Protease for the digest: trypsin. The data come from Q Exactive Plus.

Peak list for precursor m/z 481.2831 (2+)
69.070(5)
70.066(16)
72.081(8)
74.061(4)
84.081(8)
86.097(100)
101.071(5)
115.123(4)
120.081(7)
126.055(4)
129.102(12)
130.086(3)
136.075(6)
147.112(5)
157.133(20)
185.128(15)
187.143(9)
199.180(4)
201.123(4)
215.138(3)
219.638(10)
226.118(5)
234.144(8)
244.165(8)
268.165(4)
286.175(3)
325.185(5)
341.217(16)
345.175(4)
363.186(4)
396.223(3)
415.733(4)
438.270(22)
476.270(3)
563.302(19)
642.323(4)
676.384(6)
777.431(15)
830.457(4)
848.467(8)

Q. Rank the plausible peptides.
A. IATISLESK
Confidence: very strong, 99%

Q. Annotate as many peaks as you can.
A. 74.061 [Imm-T], 84.081 [Imm-K-NH3], 86.097 [Imm-L/I], 129.102 [y1-H2O], 130.086 [y1-NH3], 147.112 [y1], 157.133 [a2], 185.128 [b2], 187.143 [TI-CO internal], 201.123 [IS internal], 215.138 [TI internal], 234.144 [y2], 268.165 [b3-H2O], 286.175 [b3], 345.175 [y3-H2O], 363.186 [y3], 415.733 [y8-H2O^2], 476.270 [y4], 563.302 [y5], 676.384 [y6], 777.431 [y7], 830.457 [y8-H2O], 848.467 [y8]

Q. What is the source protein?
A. Histone-lysine N-methyltransferase, H3 lysine-79 specific (Dot1l, H9LAN6), residues 1205 to 1213; number of other genes with the same peptide: 1.

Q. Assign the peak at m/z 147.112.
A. m/z 147.112 corresponds to y1, i.e. the last residue (K), charge 1+.